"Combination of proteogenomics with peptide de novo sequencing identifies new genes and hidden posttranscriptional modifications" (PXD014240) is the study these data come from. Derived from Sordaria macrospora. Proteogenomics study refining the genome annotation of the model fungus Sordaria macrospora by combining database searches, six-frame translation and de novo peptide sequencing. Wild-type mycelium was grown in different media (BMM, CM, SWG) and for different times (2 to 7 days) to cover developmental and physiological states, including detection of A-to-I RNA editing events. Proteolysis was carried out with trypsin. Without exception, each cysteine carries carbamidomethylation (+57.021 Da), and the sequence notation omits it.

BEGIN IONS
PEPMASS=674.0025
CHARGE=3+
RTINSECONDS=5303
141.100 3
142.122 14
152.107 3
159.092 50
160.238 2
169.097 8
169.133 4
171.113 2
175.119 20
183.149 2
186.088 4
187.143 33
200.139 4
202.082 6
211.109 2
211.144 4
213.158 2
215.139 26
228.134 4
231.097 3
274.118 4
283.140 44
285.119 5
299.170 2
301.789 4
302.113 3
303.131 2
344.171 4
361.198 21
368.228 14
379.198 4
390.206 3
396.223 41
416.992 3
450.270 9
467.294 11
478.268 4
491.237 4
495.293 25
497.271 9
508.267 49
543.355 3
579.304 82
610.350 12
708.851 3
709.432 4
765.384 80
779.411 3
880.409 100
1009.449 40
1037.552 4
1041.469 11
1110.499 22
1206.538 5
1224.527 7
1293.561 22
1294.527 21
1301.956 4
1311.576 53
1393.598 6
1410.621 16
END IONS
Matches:
  ITPANLVSNTEDWAFWR: 99%
Modifications: none
Monoisotopic mass: 2018.9850 Da
Precursor mass error: +0.3 ppm
Intensity explained: 82%
Protein: Dicer-like protein 2 (SMACR_06757, A0A8S8ZLA7)
Observed mass: 2018.986 Da
Stretches of unproven order: I1-T2, P3-N5, S8-N9
Matched peaks: 175.119 (y1 +R); 361.198 (y2 +W); 508.267 (y3 +F); 579.304 (y4 +A); 765.384 (y5 +W); 880.409 (y6 +D); 1009.449 (y7 +E); 1110.499 (y8 +T); 1311.576 (y10 +SN); 215.139 (b2 +IT); 497.271 (b5 +PAN); 610.350 (b6 +L); 344.171 (y2-17); 491.237 (y3-17); 1206.538 (y9-18); 1293.561 (y10-18); 187.143 (a2); 169.097 (int. PA); 186.088 (int. AN); 200.139 (int. NL-28); 202.082 (int. SN); 213.158 (int. LV); 228.134 (int. NL); 231.097 (int. TE); 274.118 (int. DW-28); 283.140 (int. PAN); 285.119 (int. SNT-18); 299.170 (int. ANL); 302.113 (int. DW); 303.131 (int. SNT); 396.223 (int. PANL); 495.293 (int. PANLV); 159.092 (immonium W)